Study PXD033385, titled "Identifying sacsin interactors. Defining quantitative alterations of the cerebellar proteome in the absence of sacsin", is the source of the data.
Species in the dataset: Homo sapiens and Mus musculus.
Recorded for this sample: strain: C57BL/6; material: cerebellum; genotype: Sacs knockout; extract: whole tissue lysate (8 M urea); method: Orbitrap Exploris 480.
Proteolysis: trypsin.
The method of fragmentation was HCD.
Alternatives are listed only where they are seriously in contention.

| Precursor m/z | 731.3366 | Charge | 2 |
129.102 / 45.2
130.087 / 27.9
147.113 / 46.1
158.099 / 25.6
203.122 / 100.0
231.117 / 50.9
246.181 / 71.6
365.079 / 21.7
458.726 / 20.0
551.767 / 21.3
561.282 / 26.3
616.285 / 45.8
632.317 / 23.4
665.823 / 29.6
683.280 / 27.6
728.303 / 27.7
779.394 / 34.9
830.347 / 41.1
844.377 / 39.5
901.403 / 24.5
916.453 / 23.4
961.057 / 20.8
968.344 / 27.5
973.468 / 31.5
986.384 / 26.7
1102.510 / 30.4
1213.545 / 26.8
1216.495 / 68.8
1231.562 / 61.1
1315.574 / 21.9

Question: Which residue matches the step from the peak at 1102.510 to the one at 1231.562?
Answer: A difference of 129.052 is observed; it matches glutamate (E), residue mass 129.043.

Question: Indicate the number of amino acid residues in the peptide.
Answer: Residue count: 13.

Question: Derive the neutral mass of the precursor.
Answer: From (m/z − 1.00728) × 2 we get 1460.659 Da.

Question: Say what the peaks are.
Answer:
129.10: y1-H2O
130.09: y1-NH3
147.11: y1
203.12: a2
231.12: b2
246.18: y2
458.73: y8(2+)
551.77: y10(2+)
561.28: y5
616.29: y11(2+)
632.32: y6
665.82: y12(2+)
683.28: b6
779.39: y7
830.35: b7
901.40: b8
916.45: y8
973.47: y9
1102.51: y10
1213.55: y11-H2O
1216.50: b11
1231.56: y11
1315.57: b12

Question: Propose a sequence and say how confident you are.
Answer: MVEEGHFAAEDVK
Confidence: very high, 99%

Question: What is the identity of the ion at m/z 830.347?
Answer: m/z 830.347 corresponds to b7, i.e. the first 7 residues (MVEEGHF), charge 1+.